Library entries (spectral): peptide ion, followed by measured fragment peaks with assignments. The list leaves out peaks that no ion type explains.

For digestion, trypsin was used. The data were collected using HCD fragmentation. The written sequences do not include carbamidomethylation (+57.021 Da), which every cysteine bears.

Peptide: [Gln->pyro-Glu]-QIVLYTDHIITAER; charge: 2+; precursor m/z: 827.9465
175.120(28) <y1>|197.129(8) <a2>|265.119(9) <int. YT>|
296.198(10) <a3>|324.193(70) <b3>|375.201(13) <y3>|
409.280(21) <a4>|420.240(13) <y7(2+)>|437.275(38) <b4>|
476.243(32) <y4>|528.283(16) <y9(2+)>|589.333(48) <y5>|
590.328(7) <b10(2+)>|600.336(7) <b5>|609.807(42) <y10(2+)>|
666.351(21) <y11(2+)>|701.383(8) <b6>|702.415(42) <y6>|
715.884(13) <y12(2+)>|818.934(10) <prec-18(2+)>|839.471(60) <y7>|
925.472(10) <a8>|953.458(14) <b8>|954.501(45) <y8>|
1055.548(100) <y9>|1066.565(8) <b9>|1218.617(85) <y10>|
1331.705(25) <y11>
ID confidence: 99%